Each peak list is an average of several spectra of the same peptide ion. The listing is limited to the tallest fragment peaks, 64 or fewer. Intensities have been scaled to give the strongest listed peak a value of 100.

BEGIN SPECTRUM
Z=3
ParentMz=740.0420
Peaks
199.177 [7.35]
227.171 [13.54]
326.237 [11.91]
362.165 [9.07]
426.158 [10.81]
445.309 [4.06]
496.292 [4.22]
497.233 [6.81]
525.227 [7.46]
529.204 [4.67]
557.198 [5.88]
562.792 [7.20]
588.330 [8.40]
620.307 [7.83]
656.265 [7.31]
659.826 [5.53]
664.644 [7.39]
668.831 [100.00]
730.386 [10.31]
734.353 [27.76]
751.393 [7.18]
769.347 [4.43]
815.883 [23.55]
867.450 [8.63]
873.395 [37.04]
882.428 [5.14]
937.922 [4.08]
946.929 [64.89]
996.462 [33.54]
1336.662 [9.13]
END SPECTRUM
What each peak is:
496.292 y4+
730.386 y6+ +SF
867.450 y7+ +H
562.792 y10++ +GSL
620.307 y11++ +N(deam)
1336.662 y12+ +P
668.831 y12++
734.353 y13++ +M
815.883 y14++ +Y
873.395 y15++ +D
946.929 y16++ +F
996.462 y17++ +V
664.644 y17+++
227.171 b2+ +LL
326.237 b3+ +V
588.330 b5+ +FD
751.393 b6+ +Y
882.428 b7+ +M
659.826 y12-H2O++
937.922 y16-H2O++
199.177 a2+
362.165 int VFD
426.158 int FDY
525.227 int VFDY
557.198 int FDYM
Candidate: LLVFDYMPN(deam)GSLHSFLHAR
Estimated confidence: 99%
Modifications: deamidation on N9
Formula: C103H152N26O27S
Calculated mass: 2217.1041 Da
Matched intensity: 94%
Bonds covered: 11 of 18
Order not fixed by the main ion series: G10-L12, S14-F15, L16-R19

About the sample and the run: The origin of the sample is Zea mays. MS/MS fragmentation: CID.